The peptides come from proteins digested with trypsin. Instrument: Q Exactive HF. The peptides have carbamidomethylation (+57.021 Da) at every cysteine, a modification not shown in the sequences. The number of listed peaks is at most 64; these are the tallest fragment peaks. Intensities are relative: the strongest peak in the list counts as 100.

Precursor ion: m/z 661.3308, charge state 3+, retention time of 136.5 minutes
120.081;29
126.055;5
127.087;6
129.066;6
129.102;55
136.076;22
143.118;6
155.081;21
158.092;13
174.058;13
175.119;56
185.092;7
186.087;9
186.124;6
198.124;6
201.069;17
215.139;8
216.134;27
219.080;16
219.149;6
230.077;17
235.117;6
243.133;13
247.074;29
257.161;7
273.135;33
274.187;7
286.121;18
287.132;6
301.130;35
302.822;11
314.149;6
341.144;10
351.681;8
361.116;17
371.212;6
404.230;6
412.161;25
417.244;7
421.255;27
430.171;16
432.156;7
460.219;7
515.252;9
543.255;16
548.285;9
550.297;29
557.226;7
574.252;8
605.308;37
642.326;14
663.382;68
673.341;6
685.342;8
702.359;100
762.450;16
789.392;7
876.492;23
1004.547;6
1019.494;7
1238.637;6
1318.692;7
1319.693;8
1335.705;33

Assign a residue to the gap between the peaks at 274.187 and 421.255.
They sit 147.068 apart, and that matches phenylalanine (F) (residue mass 147.068).

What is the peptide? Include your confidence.
MDNASKPSFQNVLEFVR, 99%

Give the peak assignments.
663.382 -> y5 | 175.119 -> y1 | 1335.705 -> y11 | 550.297 -> y4 | 120.081 -> F immonium | 247.074 -> b2 | 421.255 -> y3 | 876.492 -> y7 | 361.116 -> b3 | 762.450 -> y6 | 219.080 -> a2 | 158.092 -> y1-NH3 | 257.161 -> y2-NH3 | 274.187 -> y2 | 432.156 -> b4 | 460.219 -> PSFQ internal | 404.230 -> y3-NH3 | 1004.547 -> y8
Probable co-eluting peptide: HYEIVFMVHPDQSEQVPGMIER, 4+, precursor 661.07. Ions: 301.130 -> b2 | 417.244 -> y3 | 430.171 -> b3 | 543.255 -> b4 | 548.285 -> y4 | 605.308 -> y5 | 642.326 -> b5 | 702.359 -> y6 | 789.392 -> b6 | 1019.494 -> b8